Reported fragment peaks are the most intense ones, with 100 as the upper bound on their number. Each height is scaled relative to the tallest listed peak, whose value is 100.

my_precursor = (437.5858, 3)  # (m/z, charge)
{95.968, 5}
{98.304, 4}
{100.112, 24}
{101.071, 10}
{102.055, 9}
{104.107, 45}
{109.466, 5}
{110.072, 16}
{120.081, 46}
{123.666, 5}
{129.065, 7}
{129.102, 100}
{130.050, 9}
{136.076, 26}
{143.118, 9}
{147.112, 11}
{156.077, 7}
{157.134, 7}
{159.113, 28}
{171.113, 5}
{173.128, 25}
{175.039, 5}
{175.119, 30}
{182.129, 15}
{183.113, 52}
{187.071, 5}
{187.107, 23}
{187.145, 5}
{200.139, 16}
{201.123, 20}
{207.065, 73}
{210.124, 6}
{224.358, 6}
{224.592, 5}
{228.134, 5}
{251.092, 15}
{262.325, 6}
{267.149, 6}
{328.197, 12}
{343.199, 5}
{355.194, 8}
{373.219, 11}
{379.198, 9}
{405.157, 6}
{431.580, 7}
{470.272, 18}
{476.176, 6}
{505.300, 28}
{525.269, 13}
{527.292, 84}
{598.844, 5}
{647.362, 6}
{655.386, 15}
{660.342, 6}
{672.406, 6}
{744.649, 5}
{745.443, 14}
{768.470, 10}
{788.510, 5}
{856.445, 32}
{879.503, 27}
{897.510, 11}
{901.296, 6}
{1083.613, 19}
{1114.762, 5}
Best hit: QVSVELKGPPTR
Est. probability: 99%
Chemical formula: C57H99N17O18
Explained intensity: 28%
Bond coverage: 8 of 11
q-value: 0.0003
Stretches of unproven order: Q1-V2, S3-V4, P10-T11
Labelled peaks: 101.07 [a1], 102.06 [imm(E)], 175.12 [y1], 200.14 [a2], 210.12 [b2-H2O], 228.13 [b2], 328.20 [y6(2+)], 373.22 [y3], 431.58 [precursor-H2O(3+)], 470.27 [y4], 525.27 [b5-H2O], 527.29 [y5], 655.39 [y6], 768.47 [y7], 879.50 [y8-H2O], 897.51 [y8], 1083.61 [y10]

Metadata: Origin (species): Arabidopsis thaliana. The peptides come from proteins digested with trypsin. Mass spectrometer: Q Exactive. Multiply charged fragments may be listed at their singly charged m/z, since the data were charge-deconvoluted.